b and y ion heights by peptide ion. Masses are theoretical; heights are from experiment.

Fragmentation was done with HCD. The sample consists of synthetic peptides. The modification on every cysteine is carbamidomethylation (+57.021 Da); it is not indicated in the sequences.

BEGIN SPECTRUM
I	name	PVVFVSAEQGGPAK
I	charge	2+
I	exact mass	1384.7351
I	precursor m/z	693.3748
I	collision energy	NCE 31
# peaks
- (1288.690 4) "y13"
- (1189.621 43) "y12"
- (1090.553 46) "y11"
- (943.484 38) "y10"
- (844.416 64) "y9"
- (757.384 28) "y8"
- (686.347 10) "y7"
- (557.304 11) "y6"
- (542.334 9) "b5"
- (443.265 32) "b4"
- (429.246 15) "y5"
- (372.224 4) "y4"
- (315.203 9) "y3"
- (296.197 62) "b3"
- (218.150 9) "y2"
- (197.128 100) "b2"
- (147.113 16) "y1"
END SPECTRUM

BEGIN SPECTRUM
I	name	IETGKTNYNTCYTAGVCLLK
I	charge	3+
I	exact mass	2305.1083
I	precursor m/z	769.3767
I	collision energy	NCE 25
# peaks
- (1285.628 13) "y11"
- (1282.573 11) "b11"
- (1184.580 22) "y10"
- (1122.543 13) "b10"
- (1097.019 12) "y19^2+"
- (1032.498 76) "y18^2+"
- (1024.550 75) "y9"
- (1021.495 21) "b9"
- (981.974 12) "y17^2+"
- (953.464 12) "y16^2+"
- (907.452 15) "b8"
- (889.416 7) "y15^2+"
- (861.486 100) "y8"
- (773.846 9) "b13^2+"
- (760.439 81) "y7"
- (689.401 77) "y6"
- (643.318 13) "y11^2+"
- (641.790 13) "b11^2+"
- (632.380 6) "y5"
- (592.794 12) "y10^2+"
- (561.775 25) "b10^2+"
- (533.312 21) "y4"
- (511.251 5) "b9^2+"
- (344.182 8) "b3"
- (260.197 20) "y2"
- (243.134 96) "b2"
- (147.113 24) "y1"
END SPECTRUM

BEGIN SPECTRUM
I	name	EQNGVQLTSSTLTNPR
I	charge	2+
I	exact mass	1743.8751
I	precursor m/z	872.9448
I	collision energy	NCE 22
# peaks
- (1487.781 7) "y14"
- (1473.718 12) "b14"
- (1373.738 12) "y13"
- (1217.648 100) "y11"
- (1089.590 53) "y10"
- (976.506 75) "y9"
- (875.458 49) "y8"
- (870.432 4) "b8"
- (788.426 19) "y7"
- (769.384 17) "b7"
- (744.394 15) "y14^2+"
- (701.394 10) "y6"
- (656.300 13) "b6"
- (600.346 15) "y5"
- (528.241 18) "b5"
- (487.262 25) "y4"
- (386.215 25) "y3"
- (272.172 49) "y2"
- (258.108 4) "b2"
END SPECTRUM

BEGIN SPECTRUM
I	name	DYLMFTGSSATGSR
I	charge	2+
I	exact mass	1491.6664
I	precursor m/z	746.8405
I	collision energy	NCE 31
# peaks
- (1214.583 7) "y12"
- (1101.499 49) "y11"
- (970.459 90) "y10"
- (823.390 82) "y9"
- (771.338 2) "b6"
- (722.343 63) "y8"
- (670.291 4) "b5"
- (665.321 15) "y7"
- (607.795 1) "y12^2+"
- (578.289 12) "y6"
- (551.253 1) "y11^2+"
- (523.222 13) "b4"
- (491.257 8) "y5"
- (485.733 2) "y10^2+"
- (420.220 5) "y4"
- (392.182 87) "b3"
- (319.172 6) "y3"
- (279.098 100) "b2"
- (262.151 2) "y2"
- (175.119 4) "y1"
END SPECTRUM

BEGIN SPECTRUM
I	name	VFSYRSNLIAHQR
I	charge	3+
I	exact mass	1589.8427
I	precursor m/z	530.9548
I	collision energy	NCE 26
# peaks
- (967.500 11) "b8"
- (854.416 2) "b7"
- (746.394 49) "y12^2+"
- (672.860 100) "y11^2+"
- (629.344 6) "y10^2+"
- (624.358 8) "y5"
- (547.812 2) "y9^2+"
- (511.274 22) "y4"
- (484.253 2) "b8^2+"
- (440.236 7) "y3"
- (303.178 2) "y2"
- (256.140 2) "y4^2+"
- (247.144 9) "b2"
- (220.622 3) "y3^2+"
- (175.119 2) "y1"
END SPECTRUM

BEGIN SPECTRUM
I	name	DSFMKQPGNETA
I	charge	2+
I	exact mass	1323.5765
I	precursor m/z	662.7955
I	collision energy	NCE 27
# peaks
- (1134.488 17) "b10"
- (1005.446 12) "b9"
- (975.456 28) "y9"
- (891.403 10) "b8"
- (844.416 50) "y8"
- (737.329 70) "b6"
- (716.321 14) "y7"
- (618.272 24) "b11^2+"
- (609.270 22) "b5"
- (588.262 100) "y6"
- (567.748 32) "b10^2+"
- (561.766 11) "y10^2+"
- (481.175 18) "b4"
- (350.135 62) "b3"
- (203.066 18) "b2"
- (191.103 46) "y2"
END SPECTRUM

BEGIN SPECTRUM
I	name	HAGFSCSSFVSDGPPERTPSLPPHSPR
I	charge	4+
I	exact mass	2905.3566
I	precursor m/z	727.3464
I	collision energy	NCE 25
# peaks
- (1339.537 6) "b13"
- (1282.516 9) "b12"
- (1109.005 36) "b21^2+"
- (1080.457 9) "b10"
- (1052.463 15) "b20^2+"
- (1037.029 13) "y19^2+"
- (981.388 45) "b9"
- (963.495 34) "y18^2+"
- (913.961 100) "y17^2+"
- (911.422 3) "b26^3+"
- (900.094 5) "y25^3+"
- (870.445 47) "y16^2+"
- (834.320 24) "b8"
- (812.931 62) "y15^2+"
- (784.421 51) "y14^2+"
- (747.288 4) "b7"
- (735.894 16) "y13^2+"
- (720.699 11) "y20^3+"
- (690.368 38) "y6"
- (670.272 4) "b13^2+"
- (660.256 4) "b6"
- (642.666 13) "y18^3+"
- (609.643 18) "y17^3+"
- (593.315 30) "y5"
- (584.248 11) "b11^2+"
- (542.290 27) "y15^3+"
- (540.732 14) "b10^2+"
- (523.283 19) "y14^3+"
- (496.263 6) "y4"
- (491.198 7) "b9^2+"
- (413.193 6) "b4"
- (402.230 4) "y7^2+"
- (359.204 4) "y3"
- (345.688 94) "y6^2+"
- (297.161 7) "y5^2+"
- (248.635 5) "y4^2+"
- (209.103 10) "b2"
- (175.119 8) "y1"
END SPECTRUM

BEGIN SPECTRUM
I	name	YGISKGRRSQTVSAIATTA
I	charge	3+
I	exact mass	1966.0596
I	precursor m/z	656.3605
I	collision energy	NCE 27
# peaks
- (939.513 7) "b18^2+"
- (888.989 73) "b17^2+"
- (838.466 100) "b16^2+"
- (802.947 57) "b15^2+"
- (746.405 31) "b14^2+"
- (606.325 3) "b6"
- (567.312 2) "b10^2+"
- (363.187 2) "y4"
- (292.150 7) "y3"
- (191.103 50) "y2"
END SPECTRUM

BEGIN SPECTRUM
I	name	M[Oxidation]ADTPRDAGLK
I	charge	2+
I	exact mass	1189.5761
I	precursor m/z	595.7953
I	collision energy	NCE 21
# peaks
- (1044.478 32) "b10"
- (972.511 9) "y9"
- (931.394 7) "b9"
- (857.484 28) "y8"
- (803.335 84) "b7"
- (756.436 9) "y7"
- (522.743 6) "b10^2+"
- (486.759 7) "y9^2+"
- (435.154 6) "b4"
- (429.246 29) "y8^2+"
- (388.255 100) "y4"
- (334.107 24) "b3"
- (260.197 3) "y2"
- (219.080 11) "b2"
- (147.113 20) "y1"
END SPECTRUM

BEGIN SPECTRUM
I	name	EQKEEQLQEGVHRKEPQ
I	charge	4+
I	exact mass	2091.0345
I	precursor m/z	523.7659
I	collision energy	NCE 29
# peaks
- (950.517 3) "y8"
- (853.926 2) "y14^2+"
- (796.395 2) "b13^2+"
- (794.427 5) "y6"
- (772.347 4) "b6"
- (724.884 6) "y12^2+"
- (660.855 70) "y11^2+"
- (657.368 3) "y5"
- (655.005 2) "y16^3+"
- (649.329 8) "b16^3+"
- (612.318 22) "y15^3+"
- (604.313 100) "y10^2+"
- (540.283 79) "y9^2+"
- (515.246 17) "b4"
- (479.232 9) "b12^3+"
- (475.762 30) "y8^2+"
- (447.251 2) "y7^2+"
- (443.219 3) "b7^2+"
- (440.905 8) "y11^3+"
- (403.211 8) "y10^3+"
- (397.717 5) "y6^2+"
- (386.677 2) "b6^2+"
- (373.172 1) "y3"
- (258.108 6) "b2"
- (244.129 34) "y2"
- (147.076 16) "y1"
END SPECTRUM

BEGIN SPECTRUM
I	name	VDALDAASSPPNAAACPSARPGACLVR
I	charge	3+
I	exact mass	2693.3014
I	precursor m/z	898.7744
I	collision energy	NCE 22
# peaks
- (1511.679 1) "b16"
- (1240.610 1) "y25^2+"
- (1205.092 1) "y24^2+"
- (1148.550 14) "y23^2+"
- (1091.036 12) "y22^2+"
- (1055.518 24) "y21^2+"
- (1019.999 46) "y20^2+"
- (976.483 31) "y19^2+"
- (932.967 100) "y18^2+"
- (884.441 6) "y17^2+"
- (835.914 1) "y16^2+"
- (830.389 7) "b9"
- (778.893 1) "y15^2+"
- (772.413 1) "y7"
- (743.374 7) "y14^2+"
- (743.357 7) "b8"
- (707.856 2) "y13^2+"
- (672.337 3) "y12^2+"
- (656.325 12) "b7"
- (592.322 3) "y11^2+"
- (585.288 8) "b6"
- (514.251 7) "b5"
- (399.224 5) "b4"
- (286.140 13) "b3"
- (215.103 3) "b2"
- (175.119 1) "y1"
END SPECTRUM

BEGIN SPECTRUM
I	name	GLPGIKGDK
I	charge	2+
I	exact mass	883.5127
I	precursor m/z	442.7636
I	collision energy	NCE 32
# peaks
- (738.414 1) "b8"
- (714.414 30) "y7"
- (617.362 18) "y6"
- (560.340 4) "y5"
- (447.256 7) "y4"
- (438.271 1) "b5"
- (357.711 100) "y7^2+"
- (325.187 1) "b4"
- (319.161 6) "y3"
- (309.184 1) "y6^2+"
- (280.674 1) "y5^2+"
- (268.166 5) "b3"
- (262.140 1) "y2"
- (171.113 6) "b2"
- (147.113 6) "y1"
END SPECTRUM